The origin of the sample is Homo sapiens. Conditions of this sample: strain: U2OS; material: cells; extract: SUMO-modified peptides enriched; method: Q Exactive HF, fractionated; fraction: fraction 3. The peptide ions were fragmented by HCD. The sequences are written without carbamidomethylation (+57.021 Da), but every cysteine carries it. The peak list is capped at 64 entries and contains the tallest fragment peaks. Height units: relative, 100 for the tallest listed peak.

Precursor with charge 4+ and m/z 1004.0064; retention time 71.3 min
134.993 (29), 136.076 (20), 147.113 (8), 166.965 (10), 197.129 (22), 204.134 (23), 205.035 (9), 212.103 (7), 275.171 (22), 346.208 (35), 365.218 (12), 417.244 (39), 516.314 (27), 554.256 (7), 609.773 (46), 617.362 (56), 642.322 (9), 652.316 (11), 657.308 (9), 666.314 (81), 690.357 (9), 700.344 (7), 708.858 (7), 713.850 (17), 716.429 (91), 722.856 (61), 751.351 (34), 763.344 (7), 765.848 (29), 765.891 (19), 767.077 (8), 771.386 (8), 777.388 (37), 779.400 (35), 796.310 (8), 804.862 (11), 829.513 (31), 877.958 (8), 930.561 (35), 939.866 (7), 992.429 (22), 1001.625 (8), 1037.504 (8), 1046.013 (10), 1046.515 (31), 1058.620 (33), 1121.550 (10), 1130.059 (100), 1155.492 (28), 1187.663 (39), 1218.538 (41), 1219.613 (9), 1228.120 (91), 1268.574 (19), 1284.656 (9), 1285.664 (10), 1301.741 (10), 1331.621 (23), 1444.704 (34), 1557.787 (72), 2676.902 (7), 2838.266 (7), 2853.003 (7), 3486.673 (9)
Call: GLRAEDGFEDQILIPVPAPAGGDDDYIEQTLVTVAAAGK picked at isotope +1 [strong, 90%]
Modified residues: none | Chemical formula: C177H279N45O61 | Theoretical neutral mass: 4011.0113 Da | Protein: Transcriptional repressor protein YY1 (YY1, P25490) | Residues: 120-158 | Stretches of unproven order: G1-D6, G7-Q11, P15-V16, P17-A18, P19-I27
Fragment annotation:
m/z 136.076: imm Y
m/z 147.113: y1
m/z 197.129: internal-PV
m/z 204.134: y2
m/z 275.171: y3
m/z 346.208: y4
m/z 365.218: internal-PVPA
m/z 417.244: y5
m/z 516.314: y6
m/z 609.773: b11++
m/z 617.362: y7
m/z 642.322: b6
m/z 657.308: b12-H2O++
m/z 666.314: b12++
m/z 713.850: b13-H2O++
m/z 716.429: y8
m/z 722.856: b13++
m/z 779.400: b14++
m/z 829.513: y9
m/z 930.561: y10
m/z 1037.504: y21-NH3++
m/z 1046.013: y21++
m/z 1046.515: y21++ isotope
m/z 1058.620: y11
m/z 1121.550: y23-NH3++
m/z 1130.059: y23++
m/z 1187.663: y12
m/z 1218.538: b11
m/z 1219.613: y25-NH3++
m/z 1228.120: y25++
m/z 1284.656: y26++
m/z 1331.621: b12
m/z 1444.704: b13
m/z 1557.787: b14